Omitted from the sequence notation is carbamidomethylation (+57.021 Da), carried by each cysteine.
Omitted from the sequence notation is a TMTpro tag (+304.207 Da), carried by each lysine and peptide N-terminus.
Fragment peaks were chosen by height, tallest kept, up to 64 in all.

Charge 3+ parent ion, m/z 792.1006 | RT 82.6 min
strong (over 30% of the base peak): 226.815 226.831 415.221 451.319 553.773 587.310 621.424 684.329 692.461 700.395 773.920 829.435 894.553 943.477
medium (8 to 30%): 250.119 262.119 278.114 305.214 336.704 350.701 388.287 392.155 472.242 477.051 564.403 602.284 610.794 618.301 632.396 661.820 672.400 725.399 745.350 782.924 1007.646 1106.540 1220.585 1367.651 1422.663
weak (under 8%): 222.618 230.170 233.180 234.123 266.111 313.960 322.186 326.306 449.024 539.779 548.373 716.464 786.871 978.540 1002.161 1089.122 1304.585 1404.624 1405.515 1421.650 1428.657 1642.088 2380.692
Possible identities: {"N(-nh3)GAGIENYNFITTAGLK": "70%"}
Precursor neutral mass: 2373.280 Da
What each peak is: 451.319 y1; 564.403 y2; 621.424 y3; 692.461 y4; 894.553 y6; 1007.646 y7; 587.310 b4; 700.395 b5; 829.435 b6; 943.477 b7; 1106.540 b8; 1220.585 b9; 1367.651 b10; 672.400 a5; 234.123 internal NF-CO; 250.119 internal NY-CO; 262.119 internal NF; 278.114 internal NY; 392.155 internal NYN; 305.214 tag ion

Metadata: Proteins were subjected to digestion with trypsin. Measurements were performed with Orbitrap Fusion Lumos as the instrument.